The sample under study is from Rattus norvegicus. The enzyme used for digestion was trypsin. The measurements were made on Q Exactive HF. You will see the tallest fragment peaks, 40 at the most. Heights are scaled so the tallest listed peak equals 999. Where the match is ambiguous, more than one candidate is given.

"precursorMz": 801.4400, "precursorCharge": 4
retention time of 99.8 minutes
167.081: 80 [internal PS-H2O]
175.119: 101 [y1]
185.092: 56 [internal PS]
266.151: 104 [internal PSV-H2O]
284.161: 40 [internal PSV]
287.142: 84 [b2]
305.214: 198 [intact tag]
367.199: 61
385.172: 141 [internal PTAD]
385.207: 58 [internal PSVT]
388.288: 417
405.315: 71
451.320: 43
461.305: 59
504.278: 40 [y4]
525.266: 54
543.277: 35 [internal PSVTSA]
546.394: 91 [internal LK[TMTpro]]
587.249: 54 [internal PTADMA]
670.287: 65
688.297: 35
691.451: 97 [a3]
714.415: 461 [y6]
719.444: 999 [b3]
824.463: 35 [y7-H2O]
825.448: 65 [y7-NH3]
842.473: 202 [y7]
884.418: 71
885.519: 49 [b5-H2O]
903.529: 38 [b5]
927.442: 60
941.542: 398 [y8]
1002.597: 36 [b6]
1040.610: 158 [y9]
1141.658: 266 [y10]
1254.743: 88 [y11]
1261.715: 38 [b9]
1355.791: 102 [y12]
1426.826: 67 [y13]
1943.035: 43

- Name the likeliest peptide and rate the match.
  [Acetyl]-MLK[TMTpro]PSVTSAPTADMATLTVVQPLTLDR
Assignment confidence: 0.99

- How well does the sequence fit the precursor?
  Theory gives m/z 801.4401; the error is then -0.1 ppm.